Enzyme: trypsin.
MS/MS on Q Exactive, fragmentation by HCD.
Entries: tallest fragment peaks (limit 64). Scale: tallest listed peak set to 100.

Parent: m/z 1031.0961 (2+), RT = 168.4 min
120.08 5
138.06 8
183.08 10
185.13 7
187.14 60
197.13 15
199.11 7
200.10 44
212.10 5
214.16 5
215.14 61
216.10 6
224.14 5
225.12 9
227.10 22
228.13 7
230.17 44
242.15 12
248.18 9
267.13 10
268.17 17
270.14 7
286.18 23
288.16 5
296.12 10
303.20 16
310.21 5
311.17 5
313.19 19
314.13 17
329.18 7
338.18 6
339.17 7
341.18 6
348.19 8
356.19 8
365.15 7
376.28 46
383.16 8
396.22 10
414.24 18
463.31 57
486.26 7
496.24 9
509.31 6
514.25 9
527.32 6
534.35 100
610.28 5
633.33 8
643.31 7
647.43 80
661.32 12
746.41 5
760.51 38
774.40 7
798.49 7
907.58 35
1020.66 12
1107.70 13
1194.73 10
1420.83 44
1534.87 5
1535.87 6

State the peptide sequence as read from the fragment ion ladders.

The uncharged mass of the precursor at m/z 1031.0961 (2+) is 2060.178 Da.

y series, read from the C-terminus, beginning at water plus a proton (19.018):
y1 376.28: +357.26 = K(+229.16)
y2 463.31: +87.03 = S
y3 534.35: +71.04 = A
y4 647.43: +113.08 = L/I
y5 760.51: +113.08 = L/I
y6 907.58: +147.07 = F
y7 1020.66: +113.08 = L/I
y8 1107.70: +87.04 = S
y9 1194.73: +87.03 = S
y11 1420.83: +226.10 = maybe E + P; order not shown
y12 1534.87: +114.04 = N
Subtract the last y ion from the whole peptide (MH+): 526.31 = an open gap

b ladder, starting at 1.007 for a proton, read from the N-terminus:
b2 215.14: +214.13 = maybe L/I + T; order not shown
b3 286.18: +71.04 = A
b4 414.24: +128.06 = Q
b5 527.32: +113.08 = L/I

That gives [gap 214.13]AQLN[gap 226.10]SSLFLLASK(tmt); these steps do not settle the rest. Each L may be isoleucine.

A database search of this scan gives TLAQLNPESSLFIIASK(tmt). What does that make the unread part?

- TL: calculated 214.132, observed 214.13
- PE: calculated 226.095, observed 226.10
Its calculated mass is 2060.172 Da, and the precursor gives 2060.178.

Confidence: near certain
Explained peaks:
m/z 120.08: Imm-F
m/z 185.13: internal-LA
m/z 187.14: a2
m/z 197.13: b2-H2O
m/z 199.11: internal-PE-CO
m/z 200.10: internal-AQ
m/z 212.10: internal-NP
m/z 214.16: internal-QL-CO
m/z 215.14: b2
m/z 227.10: internal-PE
m/z 228.13: internal-LN
m/z 230.17: cleaved tag
m/z 242.15: internal-QL
m/z 268.17: b3-H2O
m/z 270.14: internal-SSL-H2O
m/z 286.18: b3
m/z 288.16: internal-SSL
m/z 296.12: internal-PES-H2O
m/z 313.19: internal-LAQ
m/z 314.13: internal-PES
m/z 348.19: internal-SLF
m/z 356.19: internal-QLN
m/z 376.28: y1
m/z 396.22: b4-H2O
m/z 414.24: b4
m/z 463.31: y2
m/z 509.31: b5-H2O
m/z 514.25: internal-PESSL
m/z 527.32: b5
m/z 534.35: y3
m/z 647.43: y4
m/z 661.32: internal-PESSLF
m/z 760.51: y5
m/z 907.58: y6
m/z 1020.66: y7
m/z 1107.70: y8
m/z 1194.73: y9
m/z 1420.83: y11
m/z 1534.87: y12
m/z 1535.87: y12 M+1